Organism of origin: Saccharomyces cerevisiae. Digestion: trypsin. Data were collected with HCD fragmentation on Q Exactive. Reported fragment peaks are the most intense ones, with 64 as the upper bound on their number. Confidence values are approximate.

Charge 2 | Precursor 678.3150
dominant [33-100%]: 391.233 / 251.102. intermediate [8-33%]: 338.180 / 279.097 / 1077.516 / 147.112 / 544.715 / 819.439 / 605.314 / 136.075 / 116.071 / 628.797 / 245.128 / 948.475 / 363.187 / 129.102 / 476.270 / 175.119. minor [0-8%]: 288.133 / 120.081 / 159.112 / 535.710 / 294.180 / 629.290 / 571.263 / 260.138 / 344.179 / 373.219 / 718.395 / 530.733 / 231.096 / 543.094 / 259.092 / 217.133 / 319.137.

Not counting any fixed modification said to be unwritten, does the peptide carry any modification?
No reportable modification.

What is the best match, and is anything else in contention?
DYEETIEISEK
Certainty: high
Other possibilities: none close

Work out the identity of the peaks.
129.102 = y1-H2O | 136.075 = immonium Y | 147.112 = y1 | 231.096 = internal ET | 251.102 = a2 | 259.092 = internal EE | 279.097 = b2 | 344.179 = internal ETI | 363.187 = y3 | 476.270 = y4 | 605.314 = y5 | 718.395 = y6 | 819.439 = y7 | 948.475 = y8 | 1077.516 = y9

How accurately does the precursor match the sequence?
Taking 678.3143 as the calculated m/z, the error equals +1.1 ppm.

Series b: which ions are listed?
b2.

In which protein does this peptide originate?
Superkiller protein 3 (SKI3, P17883), residues 19 to 29.

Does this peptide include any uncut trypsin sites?
Zero missed sites.